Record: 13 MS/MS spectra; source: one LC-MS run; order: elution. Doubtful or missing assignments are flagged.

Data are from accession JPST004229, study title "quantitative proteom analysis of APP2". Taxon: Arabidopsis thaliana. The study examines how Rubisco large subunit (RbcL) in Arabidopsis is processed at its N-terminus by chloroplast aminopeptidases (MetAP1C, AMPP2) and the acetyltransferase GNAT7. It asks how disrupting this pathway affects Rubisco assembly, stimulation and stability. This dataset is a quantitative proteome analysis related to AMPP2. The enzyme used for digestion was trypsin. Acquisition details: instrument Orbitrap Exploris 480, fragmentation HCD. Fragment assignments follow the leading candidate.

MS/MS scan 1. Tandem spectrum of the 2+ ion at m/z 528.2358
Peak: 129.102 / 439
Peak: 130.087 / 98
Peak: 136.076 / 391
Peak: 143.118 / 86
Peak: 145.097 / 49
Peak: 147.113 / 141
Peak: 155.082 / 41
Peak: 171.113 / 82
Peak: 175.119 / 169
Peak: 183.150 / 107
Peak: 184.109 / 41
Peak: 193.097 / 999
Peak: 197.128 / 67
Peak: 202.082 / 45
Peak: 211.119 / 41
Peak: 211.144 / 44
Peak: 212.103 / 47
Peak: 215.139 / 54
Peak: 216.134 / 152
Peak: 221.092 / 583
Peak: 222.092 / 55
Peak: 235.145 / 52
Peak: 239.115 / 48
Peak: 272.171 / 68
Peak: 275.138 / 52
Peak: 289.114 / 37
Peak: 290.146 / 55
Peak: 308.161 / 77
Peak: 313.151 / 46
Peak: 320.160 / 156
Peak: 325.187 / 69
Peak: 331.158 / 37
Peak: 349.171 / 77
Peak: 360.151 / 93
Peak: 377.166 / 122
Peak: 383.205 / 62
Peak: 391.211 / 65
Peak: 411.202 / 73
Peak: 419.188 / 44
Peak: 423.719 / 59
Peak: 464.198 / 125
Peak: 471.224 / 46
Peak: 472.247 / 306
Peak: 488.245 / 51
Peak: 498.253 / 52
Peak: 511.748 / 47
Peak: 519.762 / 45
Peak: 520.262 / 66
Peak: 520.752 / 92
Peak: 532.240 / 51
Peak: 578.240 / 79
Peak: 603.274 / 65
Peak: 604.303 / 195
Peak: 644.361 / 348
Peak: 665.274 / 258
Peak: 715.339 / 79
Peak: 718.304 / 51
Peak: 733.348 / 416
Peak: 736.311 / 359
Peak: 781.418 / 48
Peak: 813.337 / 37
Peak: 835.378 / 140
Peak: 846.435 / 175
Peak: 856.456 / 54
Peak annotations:
377.166	y3 +KDD
464.198	y4 +S
578.240	y5 +N
665.274	y6 +S
736.311	y7 +A
835.378	y8 +V
221.092	b2 +GY
320.160	b3 +V
718.304	y7-H2O
193.097	a2
143.118	internal VA-CO
171.113	internal VA
202.082	internal SN
216.134	internal SK
289.114	internal SNS
360.151	internal ASNS
136.076	imm(Y)
Peptide call: GYVASNSKDD
Est. probability: 0.99
Mods: none
Elemental formula: C43H66N12O19
Theoretical neutral mass: 1054.4567 Da
Precursor error: +0.3 ppm
Bond coverage: 6 of 9
Peptide ends: one end was not made by the enzyme

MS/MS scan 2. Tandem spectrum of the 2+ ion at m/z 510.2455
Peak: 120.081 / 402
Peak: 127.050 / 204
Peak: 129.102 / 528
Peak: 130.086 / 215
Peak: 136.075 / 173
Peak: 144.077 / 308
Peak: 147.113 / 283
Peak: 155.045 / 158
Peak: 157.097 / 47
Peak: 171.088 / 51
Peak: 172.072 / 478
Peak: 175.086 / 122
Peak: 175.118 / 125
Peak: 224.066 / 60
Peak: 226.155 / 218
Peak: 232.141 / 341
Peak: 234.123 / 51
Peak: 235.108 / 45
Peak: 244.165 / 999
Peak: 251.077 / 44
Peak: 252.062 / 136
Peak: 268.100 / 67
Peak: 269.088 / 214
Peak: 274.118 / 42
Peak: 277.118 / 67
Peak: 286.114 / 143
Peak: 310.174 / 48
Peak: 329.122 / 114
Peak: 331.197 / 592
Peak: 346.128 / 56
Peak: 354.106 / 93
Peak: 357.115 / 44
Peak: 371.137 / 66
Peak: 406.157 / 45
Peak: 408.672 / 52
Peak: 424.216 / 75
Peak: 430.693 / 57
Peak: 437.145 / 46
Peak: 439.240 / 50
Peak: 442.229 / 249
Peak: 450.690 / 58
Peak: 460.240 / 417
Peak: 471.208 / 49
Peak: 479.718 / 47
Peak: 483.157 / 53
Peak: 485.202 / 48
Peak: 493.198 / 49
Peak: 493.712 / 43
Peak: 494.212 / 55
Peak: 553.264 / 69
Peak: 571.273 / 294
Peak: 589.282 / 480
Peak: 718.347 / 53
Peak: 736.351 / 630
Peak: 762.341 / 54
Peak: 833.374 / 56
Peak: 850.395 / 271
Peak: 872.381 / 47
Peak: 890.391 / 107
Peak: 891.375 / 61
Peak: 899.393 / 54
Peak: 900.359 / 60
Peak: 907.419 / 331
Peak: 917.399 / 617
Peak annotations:
147.113	y1 +K
244.165	y2 +P
331.197	y3 +S
460.240	y4 +E
890.391	y8
872.381	b8
129.102	y1-H2O
130.086	y1-NH3
226.155	y2-H2O
442.229	y4-H2O
Peptide call: KDNSNESPK picked at isotope +1
Est. probability: 0.99
Mods: none
Elemental formula: C40H67N13O18
Theoretical neutral mass: 1017.4727 Da
Bond coverage: 5 of 8

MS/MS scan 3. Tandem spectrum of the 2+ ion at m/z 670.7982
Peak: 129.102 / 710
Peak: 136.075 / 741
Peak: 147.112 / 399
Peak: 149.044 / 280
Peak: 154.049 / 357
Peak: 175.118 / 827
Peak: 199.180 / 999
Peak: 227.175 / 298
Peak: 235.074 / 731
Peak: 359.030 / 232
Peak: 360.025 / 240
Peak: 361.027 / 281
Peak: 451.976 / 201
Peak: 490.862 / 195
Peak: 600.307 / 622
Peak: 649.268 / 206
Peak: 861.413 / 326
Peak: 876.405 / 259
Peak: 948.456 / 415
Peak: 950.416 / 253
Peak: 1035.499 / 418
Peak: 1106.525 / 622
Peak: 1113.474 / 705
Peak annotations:
175.118	y1 +R
600.307	y5
861.413	y7 +FN
948.456	y8 +S
1035.499	y9 +S
1106.525	y10 +A
235.074	b2 +SM(ox)
Peptide call: SM(ox)ASSFNPEQAR
Est. probability: 0.99
Mods: oxidation on M2
Elemental formula: C54H85N17O21S
Theoretical neutral mass: 1339.5827 Da
Precursor error: -0.6 ppm
Bond coverage: 6 of 11
Peptide ends: one end was not made by the enzyme

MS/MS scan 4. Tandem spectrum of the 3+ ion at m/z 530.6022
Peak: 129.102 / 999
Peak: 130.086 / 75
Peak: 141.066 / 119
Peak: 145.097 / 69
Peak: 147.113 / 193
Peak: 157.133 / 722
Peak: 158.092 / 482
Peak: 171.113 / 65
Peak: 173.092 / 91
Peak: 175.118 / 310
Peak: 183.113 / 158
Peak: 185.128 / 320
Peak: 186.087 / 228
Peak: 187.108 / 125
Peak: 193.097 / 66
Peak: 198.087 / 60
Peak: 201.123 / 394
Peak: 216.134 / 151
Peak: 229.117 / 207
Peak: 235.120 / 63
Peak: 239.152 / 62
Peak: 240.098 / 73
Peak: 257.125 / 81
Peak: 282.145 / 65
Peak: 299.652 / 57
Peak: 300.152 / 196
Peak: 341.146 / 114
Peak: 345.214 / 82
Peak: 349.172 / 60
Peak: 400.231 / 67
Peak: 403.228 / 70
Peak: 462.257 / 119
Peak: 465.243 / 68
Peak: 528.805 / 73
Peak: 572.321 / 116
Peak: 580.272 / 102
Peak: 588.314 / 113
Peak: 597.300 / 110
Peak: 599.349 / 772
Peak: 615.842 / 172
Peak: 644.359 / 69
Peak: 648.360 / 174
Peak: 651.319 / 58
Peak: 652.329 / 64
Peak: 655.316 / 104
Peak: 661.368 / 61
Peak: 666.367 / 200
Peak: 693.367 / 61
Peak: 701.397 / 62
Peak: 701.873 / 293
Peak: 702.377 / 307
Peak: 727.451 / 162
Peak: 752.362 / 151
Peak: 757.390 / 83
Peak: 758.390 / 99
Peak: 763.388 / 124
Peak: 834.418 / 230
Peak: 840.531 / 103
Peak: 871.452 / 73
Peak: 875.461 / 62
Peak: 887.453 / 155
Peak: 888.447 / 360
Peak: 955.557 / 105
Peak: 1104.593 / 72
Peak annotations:
147.113	y1 +K
465.243	y4 +GW(kyn)A
580.272	y5 +D
651.319	y6 +A
752.362	y7 +T
235.120	b4^2
597.300	b5 +Q
129.102	y1-H2O
130.086	y1-NH3
201.123	y2-NH3
239.152	b2-H2O
693.367	b6-NH3
Peptide call: KQPDQLQTADGW(kyn)AK
Est. probability: 0.40

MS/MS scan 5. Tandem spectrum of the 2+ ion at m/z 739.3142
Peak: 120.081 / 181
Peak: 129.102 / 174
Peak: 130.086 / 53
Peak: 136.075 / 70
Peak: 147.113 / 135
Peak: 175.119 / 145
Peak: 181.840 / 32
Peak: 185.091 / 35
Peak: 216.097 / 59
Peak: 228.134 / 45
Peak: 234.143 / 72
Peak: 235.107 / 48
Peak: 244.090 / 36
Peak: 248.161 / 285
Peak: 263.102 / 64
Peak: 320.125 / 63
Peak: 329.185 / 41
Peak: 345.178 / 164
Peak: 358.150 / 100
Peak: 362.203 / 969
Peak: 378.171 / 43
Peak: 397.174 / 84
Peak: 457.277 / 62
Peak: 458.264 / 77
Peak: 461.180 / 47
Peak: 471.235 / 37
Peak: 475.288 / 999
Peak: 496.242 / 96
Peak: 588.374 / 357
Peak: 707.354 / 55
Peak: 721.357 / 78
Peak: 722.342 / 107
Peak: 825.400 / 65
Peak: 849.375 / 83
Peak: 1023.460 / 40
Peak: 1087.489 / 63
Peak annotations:
147.113	y1 +K
234.143	y2 +S
397.174	y3 +M(diox)
496.242	y4 +V
825.400	y7 +TEV
263.102	b2 +FD
320.125	b3 +G
129.102	y1-H2O
130.086	y1-NH3
1023.460	y9-CH4SO
235.107	a2
120.081	imm(F)
Peptide call: FDGADM(ox)TEVVM(diox)SK
Est. probability: 0.90
Mods: oxidation on M6 and dioxidation on M11
Elemental formula: C60H96N14O25S2
Theoretical neutral mass: 1476.6112 Da
Precursor error: +1.8 ppm
Bond coverage: 7 of 12

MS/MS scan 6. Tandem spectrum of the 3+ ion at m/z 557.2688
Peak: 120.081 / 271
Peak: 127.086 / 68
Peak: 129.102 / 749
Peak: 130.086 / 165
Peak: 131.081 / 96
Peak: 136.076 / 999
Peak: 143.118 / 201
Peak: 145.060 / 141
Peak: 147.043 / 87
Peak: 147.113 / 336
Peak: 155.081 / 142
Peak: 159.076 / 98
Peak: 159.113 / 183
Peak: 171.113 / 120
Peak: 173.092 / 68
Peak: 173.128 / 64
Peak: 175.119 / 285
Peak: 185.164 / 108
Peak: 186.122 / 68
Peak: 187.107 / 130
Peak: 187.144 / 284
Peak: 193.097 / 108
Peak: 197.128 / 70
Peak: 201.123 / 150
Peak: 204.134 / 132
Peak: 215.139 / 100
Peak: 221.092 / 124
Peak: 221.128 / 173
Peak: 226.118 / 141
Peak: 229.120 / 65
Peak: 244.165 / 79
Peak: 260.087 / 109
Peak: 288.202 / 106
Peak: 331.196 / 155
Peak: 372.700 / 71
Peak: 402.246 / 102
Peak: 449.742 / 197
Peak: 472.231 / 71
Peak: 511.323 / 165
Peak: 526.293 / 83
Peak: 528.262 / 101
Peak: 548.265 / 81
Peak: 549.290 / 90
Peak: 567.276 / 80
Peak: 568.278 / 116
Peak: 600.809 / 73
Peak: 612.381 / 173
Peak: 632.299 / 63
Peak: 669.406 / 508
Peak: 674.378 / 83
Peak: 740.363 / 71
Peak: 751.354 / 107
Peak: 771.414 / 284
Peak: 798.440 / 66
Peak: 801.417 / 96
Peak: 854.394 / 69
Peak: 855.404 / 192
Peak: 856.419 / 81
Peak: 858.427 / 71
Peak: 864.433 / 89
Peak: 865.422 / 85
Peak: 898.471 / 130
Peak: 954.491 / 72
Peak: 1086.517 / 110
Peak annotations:
147.113	y1 +K
632.299	y10^2
221.092	b2 +YG
129.102	y1-H2O
130.086	y1-NH3
193.097	a2
136.076	imm(Y)
Peptide call: YGSVIDIEM(diox)SMHKK
Est. probability: 0.25
Other contenders: YGSVIDIEMSM(diox)HKK (0.15)

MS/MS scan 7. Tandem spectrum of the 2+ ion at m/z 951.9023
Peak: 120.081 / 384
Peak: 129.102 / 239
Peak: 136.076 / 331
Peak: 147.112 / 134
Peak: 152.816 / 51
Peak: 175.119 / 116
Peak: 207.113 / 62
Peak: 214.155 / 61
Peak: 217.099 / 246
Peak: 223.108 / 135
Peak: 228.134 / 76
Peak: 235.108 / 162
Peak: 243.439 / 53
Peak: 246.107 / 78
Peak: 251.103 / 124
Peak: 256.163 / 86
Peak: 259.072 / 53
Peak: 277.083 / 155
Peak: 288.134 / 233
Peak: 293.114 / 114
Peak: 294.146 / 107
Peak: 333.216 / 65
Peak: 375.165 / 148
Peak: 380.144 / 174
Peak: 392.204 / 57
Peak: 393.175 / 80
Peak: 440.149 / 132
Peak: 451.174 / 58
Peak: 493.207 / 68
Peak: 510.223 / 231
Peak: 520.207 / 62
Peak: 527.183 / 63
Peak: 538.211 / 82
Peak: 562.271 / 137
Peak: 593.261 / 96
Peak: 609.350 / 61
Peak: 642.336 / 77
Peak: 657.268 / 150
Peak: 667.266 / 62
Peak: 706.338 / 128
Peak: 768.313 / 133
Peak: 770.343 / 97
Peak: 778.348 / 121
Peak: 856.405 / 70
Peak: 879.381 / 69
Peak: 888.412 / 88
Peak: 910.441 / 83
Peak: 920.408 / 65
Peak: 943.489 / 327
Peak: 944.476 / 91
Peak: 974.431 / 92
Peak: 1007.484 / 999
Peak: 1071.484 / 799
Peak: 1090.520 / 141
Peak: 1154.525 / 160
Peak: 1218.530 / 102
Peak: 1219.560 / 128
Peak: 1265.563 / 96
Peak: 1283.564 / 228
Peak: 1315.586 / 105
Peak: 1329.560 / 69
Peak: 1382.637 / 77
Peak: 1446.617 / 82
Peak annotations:
147.112	y1 +K
657.268	y5
770.343	y6 +L
974.431	y8 +GF
1071.484	y9 +P
1218.530	y10 +M(ox)
235.108	b2 +FS
393.175	b4 +AS
129.102	y1-H2O
293.114	y2-NH3
1154.525	y10-CH4SO
1283.564	y11-CH4SO
1329.560	y11-H2O
217.099	b2-H2O
288.134	b3-H2O
375.165	b4-H2O
667.266	b6-H2O
1446.617	b13-H2O
207.113	a2
246.107	internal SAS
380.144	internal SYE
440.149	internal YEM(ox)
527.183	internal SYEM(ox)
120.081	imm(F)
136.076	imm(Y)
Peptide call: FSASYEM(ox)PGFLMSEM(diox)K
Est. probability: 0.45
Other contenders: FSASYEM(ox)PGFLM(diox)SEMK (0.40)

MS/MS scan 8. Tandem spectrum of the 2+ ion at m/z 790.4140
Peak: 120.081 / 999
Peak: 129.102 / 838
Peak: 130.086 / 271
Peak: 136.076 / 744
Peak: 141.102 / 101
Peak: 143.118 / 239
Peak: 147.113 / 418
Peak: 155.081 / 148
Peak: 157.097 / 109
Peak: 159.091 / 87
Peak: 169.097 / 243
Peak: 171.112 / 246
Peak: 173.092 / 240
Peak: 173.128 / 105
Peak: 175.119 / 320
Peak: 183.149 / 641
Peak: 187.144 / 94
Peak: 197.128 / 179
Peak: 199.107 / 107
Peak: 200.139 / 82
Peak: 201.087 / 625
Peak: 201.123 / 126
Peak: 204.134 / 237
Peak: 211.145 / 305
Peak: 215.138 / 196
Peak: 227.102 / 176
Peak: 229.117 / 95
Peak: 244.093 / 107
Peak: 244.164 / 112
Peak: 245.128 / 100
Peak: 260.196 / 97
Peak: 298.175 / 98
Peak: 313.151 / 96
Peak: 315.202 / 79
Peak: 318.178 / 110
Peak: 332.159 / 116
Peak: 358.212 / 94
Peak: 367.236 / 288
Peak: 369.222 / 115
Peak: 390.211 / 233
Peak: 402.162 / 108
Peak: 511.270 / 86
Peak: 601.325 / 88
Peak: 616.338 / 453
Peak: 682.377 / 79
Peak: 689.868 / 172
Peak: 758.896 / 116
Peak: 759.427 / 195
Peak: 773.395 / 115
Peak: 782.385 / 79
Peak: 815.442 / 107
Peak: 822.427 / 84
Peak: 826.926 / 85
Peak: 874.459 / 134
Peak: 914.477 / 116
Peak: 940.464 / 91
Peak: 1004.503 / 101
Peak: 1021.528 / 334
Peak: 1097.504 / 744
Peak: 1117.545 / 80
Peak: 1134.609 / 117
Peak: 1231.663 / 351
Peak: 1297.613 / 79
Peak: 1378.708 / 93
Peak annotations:
147.113	y1 +K
204.134	y2 +G
318.178	y3 +N
759.427	y7
874.459	y8 +D
1021.528	y9 +F
511.270	y9^2
1134.609	y10 +I
1231.663	y11 +P
616.338	y11^2
689.868	y12^2 +F
201.087	b2 +AE
129.102	y1-H2O
130.086	y1-NH3
1004.503	y9-NH3
173.092	a2
358.212	internal FPI
120.081	imm(F)
Peptide call: AEFPIFDKVDVNGK picked at isotope +1
Est. probability: 0.99
Mods: none
Elemental formula: C73H111N17O22
Theoretical neutral mass: 1577.8090 Da
Bond coverage: 9 of 13

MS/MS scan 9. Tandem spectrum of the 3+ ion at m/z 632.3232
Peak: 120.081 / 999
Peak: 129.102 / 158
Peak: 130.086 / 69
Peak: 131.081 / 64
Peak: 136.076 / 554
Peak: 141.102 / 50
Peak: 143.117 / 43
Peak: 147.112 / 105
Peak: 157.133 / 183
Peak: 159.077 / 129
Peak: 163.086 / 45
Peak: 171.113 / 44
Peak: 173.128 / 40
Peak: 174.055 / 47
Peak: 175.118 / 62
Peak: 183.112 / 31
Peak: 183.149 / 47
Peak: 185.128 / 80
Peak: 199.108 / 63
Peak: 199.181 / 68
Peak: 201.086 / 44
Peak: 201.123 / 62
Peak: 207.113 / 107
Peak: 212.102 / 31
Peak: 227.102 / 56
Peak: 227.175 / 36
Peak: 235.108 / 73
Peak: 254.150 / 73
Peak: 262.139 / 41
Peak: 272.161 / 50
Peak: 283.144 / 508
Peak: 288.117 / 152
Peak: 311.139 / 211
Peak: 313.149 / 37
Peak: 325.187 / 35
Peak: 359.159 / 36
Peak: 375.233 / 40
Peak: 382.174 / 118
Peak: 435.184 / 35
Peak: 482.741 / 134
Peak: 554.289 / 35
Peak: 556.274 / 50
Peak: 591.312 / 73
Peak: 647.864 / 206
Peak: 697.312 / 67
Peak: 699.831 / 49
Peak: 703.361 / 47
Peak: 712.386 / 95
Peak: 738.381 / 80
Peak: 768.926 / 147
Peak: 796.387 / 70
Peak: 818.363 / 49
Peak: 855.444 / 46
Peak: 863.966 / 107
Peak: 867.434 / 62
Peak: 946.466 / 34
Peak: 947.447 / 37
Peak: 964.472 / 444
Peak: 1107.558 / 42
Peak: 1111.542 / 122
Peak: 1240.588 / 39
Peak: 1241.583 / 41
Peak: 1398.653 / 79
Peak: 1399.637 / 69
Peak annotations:
147.112	y1 +K
262.139	y2 +D
697.312	y6
796.387	y7 +V
1107.558	y10 +PTI
554.289	y10^2
235.108	b2 +FS
129.102	y1-H2O
130.086	y1-NH3
435.184	y3-NH3
867.434	b8-H2O
207.113	a2
313.149	internal PNT
120.081	imm(F)
Peptide call: FSPNTLQPTIVSASW(kyn)DK
Est. probability: 0.40

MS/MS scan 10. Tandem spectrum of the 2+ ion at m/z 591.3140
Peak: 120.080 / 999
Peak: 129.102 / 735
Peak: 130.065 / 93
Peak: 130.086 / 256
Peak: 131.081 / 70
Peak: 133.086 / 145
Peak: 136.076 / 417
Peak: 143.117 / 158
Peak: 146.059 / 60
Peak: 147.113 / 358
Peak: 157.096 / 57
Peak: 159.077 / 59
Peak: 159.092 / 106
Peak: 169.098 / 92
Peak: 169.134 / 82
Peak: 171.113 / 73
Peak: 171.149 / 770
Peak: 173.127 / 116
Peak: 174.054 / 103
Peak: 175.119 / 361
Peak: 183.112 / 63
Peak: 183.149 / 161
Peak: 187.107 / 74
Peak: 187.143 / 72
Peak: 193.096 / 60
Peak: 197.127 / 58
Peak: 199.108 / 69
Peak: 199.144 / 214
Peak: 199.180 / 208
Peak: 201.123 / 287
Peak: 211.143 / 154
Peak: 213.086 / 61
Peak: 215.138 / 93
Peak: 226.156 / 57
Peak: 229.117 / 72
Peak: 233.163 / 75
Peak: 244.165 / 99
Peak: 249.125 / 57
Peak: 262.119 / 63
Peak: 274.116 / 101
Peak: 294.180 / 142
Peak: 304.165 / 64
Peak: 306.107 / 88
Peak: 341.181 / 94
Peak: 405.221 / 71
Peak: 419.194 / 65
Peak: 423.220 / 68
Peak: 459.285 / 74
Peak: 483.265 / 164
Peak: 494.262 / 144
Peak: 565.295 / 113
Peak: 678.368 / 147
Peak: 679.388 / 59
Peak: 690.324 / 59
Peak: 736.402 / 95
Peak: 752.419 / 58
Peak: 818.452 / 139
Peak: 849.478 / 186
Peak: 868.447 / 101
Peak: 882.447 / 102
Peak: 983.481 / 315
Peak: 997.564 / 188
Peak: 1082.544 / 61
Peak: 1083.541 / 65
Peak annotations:
147.113	y1 +K
294.180	y2 +F
423.220	y3 +E
494.262	y4 +A
565.295	y5 +A
868.447	y7 +W(kyn)L
983.481	y8 +D
1082.544	y9 +V
199.144	b2 +VV
129.102	y1-H2O
130.086	y1-NH3
171.149	a2
419.194	internal DW(kyn)L
120.080	imm(F)
159.092	imm(W)
1083.541	y9 M+1
Peptide call: VVDW(kyn)LAAEFK
Est. probability: 0.90
Mods: oxidation to kynurenine on W4
Elemental formula: C56H84N12O16
Theoretical neutral mass: 1180.6128 Da
Precursor error: +0.5 ppm
Bond coverage: 8 of 9

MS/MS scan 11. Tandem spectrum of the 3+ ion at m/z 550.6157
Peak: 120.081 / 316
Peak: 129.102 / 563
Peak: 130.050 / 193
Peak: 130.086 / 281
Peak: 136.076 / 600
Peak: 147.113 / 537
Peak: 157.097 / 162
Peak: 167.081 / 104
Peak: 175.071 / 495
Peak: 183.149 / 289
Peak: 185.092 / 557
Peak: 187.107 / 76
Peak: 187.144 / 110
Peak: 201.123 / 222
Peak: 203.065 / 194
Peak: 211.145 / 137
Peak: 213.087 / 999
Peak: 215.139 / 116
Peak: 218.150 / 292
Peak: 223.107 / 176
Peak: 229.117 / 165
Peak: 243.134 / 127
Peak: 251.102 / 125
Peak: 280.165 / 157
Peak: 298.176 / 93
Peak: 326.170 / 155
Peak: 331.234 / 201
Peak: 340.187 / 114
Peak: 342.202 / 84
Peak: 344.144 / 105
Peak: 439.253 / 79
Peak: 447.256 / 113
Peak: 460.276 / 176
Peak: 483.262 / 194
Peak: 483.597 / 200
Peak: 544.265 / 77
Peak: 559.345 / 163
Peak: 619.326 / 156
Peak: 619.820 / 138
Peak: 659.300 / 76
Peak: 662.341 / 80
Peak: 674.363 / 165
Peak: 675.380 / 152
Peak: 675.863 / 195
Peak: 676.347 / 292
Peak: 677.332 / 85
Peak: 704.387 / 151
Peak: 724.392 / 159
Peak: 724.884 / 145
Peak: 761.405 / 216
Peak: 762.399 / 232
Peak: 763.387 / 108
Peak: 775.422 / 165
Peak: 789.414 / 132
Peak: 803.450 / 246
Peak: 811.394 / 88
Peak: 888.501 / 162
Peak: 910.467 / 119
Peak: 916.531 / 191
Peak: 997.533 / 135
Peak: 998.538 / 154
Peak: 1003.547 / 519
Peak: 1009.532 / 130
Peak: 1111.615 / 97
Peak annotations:
147.113	y1 +K
447.256	y5
811.394	y8 +LND(na)
910.467	y9 +V
1009.532	y10 +V
619.326	y12^2 +EV
675.863	y13^2 +L
724.392	y14^2 +P
483.262	y14^3
203.065	b2 +DS
129.102	y1-H2O
130.086	y1-NH3
175.071	a2
483.597	y14^3 M+1
Peptide call: DSPLEVVVLNDSGGVK + a sodium ion in place of a proton (+21.982 Da) (site open)
Est. probability: 0.90

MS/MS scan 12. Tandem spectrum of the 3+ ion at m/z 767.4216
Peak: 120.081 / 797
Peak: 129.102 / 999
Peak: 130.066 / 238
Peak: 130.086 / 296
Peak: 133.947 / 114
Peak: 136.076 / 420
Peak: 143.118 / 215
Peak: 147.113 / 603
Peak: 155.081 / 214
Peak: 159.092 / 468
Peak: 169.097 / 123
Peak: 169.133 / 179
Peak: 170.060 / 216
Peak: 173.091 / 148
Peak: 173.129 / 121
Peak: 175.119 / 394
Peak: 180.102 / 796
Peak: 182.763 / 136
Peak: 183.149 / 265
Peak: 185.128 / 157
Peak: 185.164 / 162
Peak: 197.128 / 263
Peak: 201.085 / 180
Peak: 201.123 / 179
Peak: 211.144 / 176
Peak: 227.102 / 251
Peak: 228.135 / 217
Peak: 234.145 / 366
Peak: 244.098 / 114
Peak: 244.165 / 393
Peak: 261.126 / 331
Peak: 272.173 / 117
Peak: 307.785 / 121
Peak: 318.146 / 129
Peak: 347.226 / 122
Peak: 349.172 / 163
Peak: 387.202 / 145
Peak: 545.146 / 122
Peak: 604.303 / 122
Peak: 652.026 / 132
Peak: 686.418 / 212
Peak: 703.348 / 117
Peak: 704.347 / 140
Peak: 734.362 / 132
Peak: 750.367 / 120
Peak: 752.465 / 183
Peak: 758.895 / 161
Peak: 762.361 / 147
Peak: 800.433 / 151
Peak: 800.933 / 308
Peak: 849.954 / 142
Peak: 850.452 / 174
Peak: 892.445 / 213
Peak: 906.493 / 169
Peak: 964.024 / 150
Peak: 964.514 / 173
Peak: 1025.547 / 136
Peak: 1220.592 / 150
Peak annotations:
147.113	y1 +K
244.165	y2 +P
752.465	y7
800.433	y14^2
849.954	y15^2 +V
261.126	b2 +LM(ox)
129.102	y1-H2O
130.086	y1-NH3
197.128	b2-CH4SO
120.081	imm(F)
800.933	y14^2 M+1
850.452	y15^2 M+1
Peptide call: LM(ox)LNLVSDFQQNKPLALNPK picked at isotope +1
Est. probability: 0.90
Mods: oxidation on M2
Elemental formula: C103H171N27O30S
Theoretical neutral mass: 2298.2406 Da
Bond coverage: 6 of 19

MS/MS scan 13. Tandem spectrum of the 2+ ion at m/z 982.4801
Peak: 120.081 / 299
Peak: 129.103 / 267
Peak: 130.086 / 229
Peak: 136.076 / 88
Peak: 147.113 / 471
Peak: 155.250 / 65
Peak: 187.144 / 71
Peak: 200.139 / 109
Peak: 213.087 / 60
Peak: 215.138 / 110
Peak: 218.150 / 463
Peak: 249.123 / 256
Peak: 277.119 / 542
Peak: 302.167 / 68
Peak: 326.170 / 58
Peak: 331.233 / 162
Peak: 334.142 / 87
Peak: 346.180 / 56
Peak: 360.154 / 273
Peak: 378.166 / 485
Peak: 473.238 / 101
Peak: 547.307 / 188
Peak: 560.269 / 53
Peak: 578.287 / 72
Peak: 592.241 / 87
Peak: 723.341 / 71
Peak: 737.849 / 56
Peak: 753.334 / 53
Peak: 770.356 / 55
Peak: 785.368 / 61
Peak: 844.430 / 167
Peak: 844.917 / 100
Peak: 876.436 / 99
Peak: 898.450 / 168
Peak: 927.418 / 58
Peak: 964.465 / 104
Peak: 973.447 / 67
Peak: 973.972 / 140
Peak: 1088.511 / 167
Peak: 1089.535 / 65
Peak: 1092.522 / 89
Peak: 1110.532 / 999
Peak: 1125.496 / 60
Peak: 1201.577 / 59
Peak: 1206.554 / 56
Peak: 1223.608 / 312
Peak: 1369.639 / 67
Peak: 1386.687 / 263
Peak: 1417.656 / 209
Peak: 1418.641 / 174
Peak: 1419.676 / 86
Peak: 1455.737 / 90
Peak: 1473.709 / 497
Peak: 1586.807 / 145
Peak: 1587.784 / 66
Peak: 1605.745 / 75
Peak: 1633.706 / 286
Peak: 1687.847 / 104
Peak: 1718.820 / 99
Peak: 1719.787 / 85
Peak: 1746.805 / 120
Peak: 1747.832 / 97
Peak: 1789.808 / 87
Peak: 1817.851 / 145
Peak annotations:
147.113	y1 +K
218.150	y2 +A
331.233	y3 +L
547.307	y5 +SE
785.368	y7 +TD(na)
898.450	y8 +L
1110.532	y10 +PD
1223.608	y11 +L
1386.687	y12 +Y
1473.709	y13 +S
1586.807	y14 +L
1687.847	y15 +T
844.430	y15^2
277.119	b2 +FE
378.166	b3 +T
578.287	b5 +LS
1417.656	b12
1633.706	b14 +SE
1746.805	b15 +L
1817.851	b16 +A
129.103	y1-H2O
130.086	y1-NH3
200.139	y2-H2O
1092.522	y10-H2O
1369.639	y12-NH3
360.154	b3-H2O
473.238	b4-H2O
560.269	b5-H2O
723.341	b6-H2O
249.123	a2
1718.820	a15
973.972	prec-NH3^2
187.144	internal TL-CO
213.087	internal PD
215.138	internal TL
326.170	internal LPD
120.081	imm(F)
136.076	imm(Y)
Peptide call: FETLSYLPDLTDSELAK, carrying a sodium ion in place of a proton (+21.982 Da) at an undetermined site
Est. probability: 0.90